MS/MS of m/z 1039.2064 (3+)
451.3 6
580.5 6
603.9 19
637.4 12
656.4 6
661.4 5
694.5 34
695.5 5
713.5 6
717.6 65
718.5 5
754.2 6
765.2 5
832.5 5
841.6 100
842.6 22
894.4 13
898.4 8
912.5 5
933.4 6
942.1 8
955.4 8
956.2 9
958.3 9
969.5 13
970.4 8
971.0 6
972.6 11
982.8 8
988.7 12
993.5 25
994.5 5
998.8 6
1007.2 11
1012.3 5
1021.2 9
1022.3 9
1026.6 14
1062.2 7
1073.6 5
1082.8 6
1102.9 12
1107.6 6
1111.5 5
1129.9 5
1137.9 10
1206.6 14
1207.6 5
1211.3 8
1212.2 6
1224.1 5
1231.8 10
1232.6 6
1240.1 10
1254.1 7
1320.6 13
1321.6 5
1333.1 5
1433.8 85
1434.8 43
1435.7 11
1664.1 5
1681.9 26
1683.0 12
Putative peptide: (tmtpro)-GSDC(cam)GIVNVNIPTSGAEIGGAFGGEK(tmtpro) with an M+1 precursor
Reliability: leaning, 75%
Other contenders: (tmtpro)-GSDC(cam)GIVNVN(deam)IPTSGAEIGGAFGGEK(tmtpro) [doubtful, 10%]
Protein: Alpha-aminoadipic semialdehyde dehydrogenase (ALDH7A1, P49419); Measured neutral mass: 3114.597 Da (M+1 peak)
Peak annotations for the first candidate: 451.3 = y1, 580.5 = y2, 603.9 = b9 2+, 637.4 = y3, 694.5 = y4, 695.5 = y4 13C, 717.6 = b11 2+, 832.5 = y15-H2O 2+, 841.6 = y15 2+ or y5, 894.4 = b6, 912.5 = y6, 969.5 = y7, 970.4 = y7 13C, 988.7 = b17 2+, 993.5 = b7, 994.5 = b7 13C, 1026.6 = y8, 1073.6 = b19 2+, 1107.6 = b8, 1137.9 = b21 2+, 1206.6 = b9, 1207.6 = b9 13C, 1211.3 = b22 2+, 1240.1 = b23 2+, 1320.6 = b10, 1433.8 = b11, 1434.8 = b11 13C, 1681.9 = y15, 1683.0 = y15 13C

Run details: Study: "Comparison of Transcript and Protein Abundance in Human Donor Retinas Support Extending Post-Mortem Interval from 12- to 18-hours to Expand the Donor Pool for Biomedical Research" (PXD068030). This one is from Homo sapiens. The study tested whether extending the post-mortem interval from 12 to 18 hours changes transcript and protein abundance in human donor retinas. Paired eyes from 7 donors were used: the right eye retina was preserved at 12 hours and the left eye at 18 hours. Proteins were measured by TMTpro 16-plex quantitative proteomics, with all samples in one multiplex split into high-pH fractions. Sample details: material: retina (macular punch inferior to fovea); mixed in multiplex: post-mortem interval 12 h and 18 h, 7 donors; fraction: high pH fraction 50% acetonitrile. The protease here was trypsin. Instrument = Orbitrap Eclipse; fragmentation = CID. MS2 resolution: low (0.5 m/z tolerance).